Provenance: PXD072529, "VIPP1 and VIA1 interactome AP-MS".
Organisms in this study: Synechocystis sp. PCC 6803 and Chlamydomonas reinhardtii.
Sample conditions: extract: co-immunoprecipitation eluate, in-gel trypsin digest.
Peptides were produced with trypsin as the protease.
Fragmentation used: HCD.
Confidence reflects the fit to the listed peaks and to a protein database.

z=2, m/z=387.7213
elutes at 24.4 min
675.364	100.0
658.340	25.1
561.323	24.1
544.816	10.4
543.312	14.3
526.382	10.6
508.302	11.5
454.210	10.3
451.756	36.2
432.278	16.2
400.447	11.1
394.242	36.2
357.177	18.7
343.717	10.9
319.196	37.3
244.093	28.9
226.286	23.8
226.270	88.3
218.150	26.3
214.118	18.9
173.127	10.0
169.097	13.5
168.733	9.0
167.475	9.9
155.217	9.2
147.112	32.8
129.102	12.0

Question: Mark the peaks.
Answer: [(147.112, "y1 +K"), (218.150, "y2 +A"), (319.196, "y3 +T"), (432.278, "y4 +L"), (561.323, "y5 +E"), (675.364, "y6 +N"), (214.118, "b2 +VN"), (129.102, "y1-18"), (543.312, "y5-18"), (658.340, "y6-17"), (244.093, "int NE"), (357.177, "int NEL")]

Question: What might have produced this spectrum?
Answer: VNELTAK 0.99